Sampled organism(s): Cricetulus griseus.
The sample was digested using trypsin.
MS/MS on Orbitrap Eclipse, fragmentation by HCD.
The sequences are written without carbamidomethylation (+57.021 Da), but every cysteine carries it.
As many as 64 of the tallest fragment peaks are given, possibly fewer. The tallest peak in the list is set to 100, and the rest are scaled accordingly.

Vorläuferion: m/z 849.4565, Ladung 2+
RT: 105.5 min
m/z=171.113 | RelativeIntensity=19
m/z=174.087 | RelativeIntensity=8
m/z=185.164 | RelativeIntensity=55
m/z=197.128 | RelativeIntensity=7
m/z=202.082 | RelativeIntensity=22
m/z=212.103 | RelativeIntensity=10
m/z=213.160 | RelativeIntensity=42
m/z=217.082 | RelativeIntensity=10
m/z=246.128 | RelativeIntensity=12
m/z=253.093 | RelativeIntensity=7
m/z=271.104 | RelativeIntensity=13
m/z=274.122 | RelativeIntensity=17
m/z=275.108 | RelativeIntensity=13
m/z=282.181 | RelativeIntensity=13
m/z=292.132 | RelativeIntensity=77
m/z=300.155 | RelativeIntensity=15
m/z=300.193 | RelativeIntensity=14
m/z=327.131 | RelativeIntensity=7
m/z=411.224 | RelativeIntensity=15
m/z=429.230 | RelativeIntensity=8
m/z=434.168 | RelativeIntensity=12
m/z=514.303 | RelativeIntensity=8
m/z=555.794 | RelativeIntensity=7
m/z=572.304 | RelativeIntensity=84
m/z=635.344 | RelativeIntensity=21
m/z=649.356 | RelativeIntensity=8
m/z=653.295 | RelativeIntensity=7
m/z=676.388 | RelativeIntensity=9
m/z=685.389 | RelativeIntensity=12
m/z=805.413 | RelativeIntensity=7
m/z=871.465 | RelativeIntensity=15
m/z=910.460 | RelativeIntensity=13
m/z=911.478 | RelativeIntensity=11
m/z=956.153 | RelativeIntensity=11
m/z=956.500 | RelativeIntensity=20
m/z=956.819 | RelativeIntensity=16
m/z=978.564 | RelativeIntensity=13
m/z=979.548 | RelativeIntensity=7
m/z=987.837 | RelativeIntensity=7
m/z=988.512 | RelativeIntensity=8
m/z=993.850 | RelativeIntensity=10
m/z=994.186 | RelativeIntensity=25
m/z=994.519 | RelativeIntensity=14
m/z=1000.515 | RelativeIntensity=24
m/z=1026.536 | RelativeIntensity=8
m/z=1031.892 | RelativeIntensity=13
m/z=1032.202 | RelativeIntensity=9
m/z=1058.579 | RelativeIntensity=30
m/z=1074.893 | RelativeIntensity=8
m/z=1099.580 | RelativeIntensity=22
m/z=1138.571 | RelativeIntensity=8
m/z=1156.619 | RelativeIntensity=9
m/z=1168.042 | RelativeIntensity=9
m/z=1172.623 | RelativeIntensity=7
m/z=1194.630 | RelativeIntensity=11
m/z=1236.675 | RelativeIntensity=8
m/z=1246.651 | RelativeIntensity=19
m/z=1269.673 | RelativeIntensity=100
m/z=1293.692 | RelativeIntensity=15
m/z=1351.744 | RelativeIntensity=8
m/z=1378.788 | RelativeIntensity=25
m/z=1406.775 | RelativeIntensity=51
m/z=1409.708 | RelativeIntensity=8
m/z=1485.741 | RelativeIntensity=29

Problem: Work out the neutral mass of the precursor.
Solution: It is 1696.898 Da, since (m/z − 1.00728) × 2 gives that value.

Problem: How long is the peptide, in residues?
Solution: Its length is 15 residues.

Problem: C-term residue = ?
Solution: The residue is leucine or isoleucine (L/I).

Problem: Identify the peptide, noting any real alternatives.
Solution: VLSEPNPRPVFGICL (very high)

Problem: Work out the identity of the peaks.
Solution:
171.113,internal GI
185.164,a2
197.128,internal PV
212.103,internal PN
213.160,b2
217.082,internal SE
274.122,y2-18
282.181,b3-18
292.132,y2
300.193,b3
411.224,b4-18
429.230,b4
514.303,internal PVFGI
635.344,y11(2+)
1058.579,y9
1172.623,y10
1236.675,b11
1269.673,y11
1293.692,b12
1378.788,a13
1406.775,b13
1485.741,y13

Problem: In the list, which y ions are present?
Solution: y2, y9, y10, y11 and y13.

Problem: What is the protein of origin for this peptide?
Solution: Multifunctional protein CAD (Cad, A0A9J7GDP4), residues 239 to 253; it is shared, with other genes numbering 1.

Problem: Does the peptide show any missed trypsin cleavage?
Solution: Zero.

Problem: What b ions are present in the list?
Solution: b2, b3, b4, b11, b12 and b13.